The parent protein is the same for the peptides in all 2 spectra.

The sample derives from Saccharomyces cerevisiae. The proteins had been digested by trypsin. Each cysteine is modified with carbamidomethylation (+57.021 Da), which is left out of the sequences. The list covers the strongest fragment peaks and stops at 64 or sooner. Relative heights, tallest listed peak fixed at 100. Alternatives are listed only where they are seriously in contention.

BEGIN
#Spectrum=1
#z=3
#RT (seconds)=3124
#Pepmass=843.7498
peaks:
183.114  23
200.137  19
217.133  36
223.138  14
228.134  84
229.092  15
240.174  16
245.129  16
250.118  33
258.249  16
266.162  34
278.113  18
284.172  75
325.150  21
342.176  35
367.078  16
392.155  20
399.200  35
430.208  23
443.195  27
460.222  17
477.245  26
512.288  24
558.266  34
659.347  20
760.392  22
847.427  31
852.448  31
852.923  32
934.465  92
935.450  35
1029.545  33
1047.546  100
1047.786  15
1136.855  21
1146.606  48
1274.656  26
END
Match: LNNYFSSPFGQQVLSSTFLDHK
Confidence: very strong, 99%
Peak identities:
284.172  y2 +HK
399.200  y3 +D
512.288  y4 +L
659.347  y5 +F
760.392  y6 +T
847.427  y7 +S
934.465  y8 +S
1047.546  y9 +L
1146.606  y10 +V
1274.656  y11 +Q
852.448  y15++
228.134  b2 +LN
342.176  b3 +N
266.162  y2-H2O
1029.545  y9-H2O
325.150  b3-NH3
200.137  a2
217.133  PF-CO internal
229.092  NN internal
245.129  PF internal
250.118  NY-CO internal
278.113  NY internal
392.155  NNY internal
430.208  PFGQ internal
558.266  PFGQQ internal

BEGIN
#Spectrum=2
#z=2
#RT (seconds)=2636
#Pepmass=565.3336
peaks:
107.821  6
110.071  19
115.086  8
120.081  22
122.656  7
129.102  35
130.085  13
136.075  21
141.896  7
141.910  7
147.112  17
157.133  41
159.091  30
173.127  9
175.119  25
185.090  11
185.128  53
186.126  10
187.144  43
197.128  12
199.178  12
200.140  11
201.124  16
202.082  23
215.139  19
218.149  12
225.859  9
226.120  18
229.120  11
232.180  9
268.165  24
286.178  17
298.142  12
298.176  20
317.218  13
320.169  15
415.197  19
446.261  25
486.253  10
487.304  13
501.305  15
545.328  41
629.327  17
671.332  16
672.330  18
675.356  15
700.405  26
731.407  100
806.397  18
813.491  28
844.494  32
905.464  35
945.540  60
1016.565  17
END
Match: LATLWVEVAK
Confidence: very strong, 99%
Peak identities:
147.112  y1 +K
218.149  y2 +A
317.218  y3 +V
446.261  y4 +E
545.328  y5 +V
731.407  y6 +W
844.494  y7 +L
945.540  y8 +T
1016.565  y9 +A
185.128  b2 +LA
286.178  b3 +T
129.102  y1-H2O
130.085  y1-NH3
200.140  y2-H2O
201.124  y2-NH3
268.165  b3-H2O
157.133  a2
187.144  TL-CO internal
197.128  TL-H2O internal
215.139  TL internal
229.120  VE internal
415.197  WVE internal
159.091  immonium W

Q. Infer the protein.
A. Protein MSN5 (MSN5, P52918).

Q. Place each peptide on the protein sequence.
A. LATLWVEVAK (109-118), LNNYFSSPFGQQVLSSTFLDHK (476-497).

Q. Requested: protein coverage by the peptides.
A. Together they cover 32 out of 1224 residues (3%).